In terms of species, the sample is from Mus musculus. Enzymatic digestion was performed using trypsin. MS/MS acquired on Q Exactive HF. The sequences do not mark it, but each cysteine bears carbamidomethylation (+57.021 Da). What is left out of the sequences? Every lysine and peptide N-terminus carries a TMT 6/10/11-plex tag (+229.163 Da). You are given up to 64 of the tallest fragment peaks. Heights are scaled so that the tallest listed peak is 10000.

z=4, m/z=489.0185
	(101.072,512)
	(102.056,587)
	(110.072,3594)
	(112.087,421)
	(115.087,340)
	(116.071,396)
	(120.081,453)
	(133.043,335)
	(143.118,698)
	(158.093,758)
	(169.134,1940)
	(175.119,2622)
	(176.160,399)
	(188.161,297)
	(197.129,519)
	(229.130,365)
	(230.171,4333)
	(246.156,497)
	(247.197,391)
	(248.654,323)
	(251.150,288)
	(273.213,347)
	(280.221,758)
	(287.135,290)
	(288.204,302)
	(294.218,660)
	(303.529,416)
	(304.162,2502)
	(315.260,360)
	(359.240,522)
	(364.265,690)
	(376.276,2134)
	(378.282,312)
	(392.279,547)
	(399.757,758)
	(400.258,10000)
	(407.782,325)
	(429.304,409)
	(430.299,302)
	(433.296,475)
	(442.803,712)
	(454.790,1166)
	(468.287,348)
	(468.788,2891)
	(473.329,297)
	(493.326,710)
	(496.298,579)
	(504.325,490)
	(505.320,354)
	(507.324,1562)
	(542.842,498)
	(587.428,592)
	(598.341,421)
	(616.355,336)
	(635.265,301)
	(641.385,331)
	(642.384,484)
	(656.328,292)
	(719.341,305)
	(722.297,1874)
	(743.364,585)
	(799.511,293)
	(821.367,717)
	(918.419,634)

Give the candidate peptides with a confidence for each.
{"KPDHVPVSSEDER": "99%"}

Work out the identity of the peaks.
400.26,b3++
230.17,tag ion
110.07,Imm-H
468.79,b4++
175.12,y1
304.16,y2
169.13,int. VP-CO
722.30,y6
158.09,y1-NH3
821.37,y7
294.22,b1++
918.42,y8
587.43,b1
102.06,Imm-E
197.13,int. VP
112.09,Imm-R-NH3
635.27,y5
799.51,b3
287.14,y2-NH3

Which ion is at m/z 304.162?
Assignment for m/z 304.162: y2, i.e. the last 2 residues (ER), charge 1+.

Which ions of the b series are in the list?
b1, b3 and b4.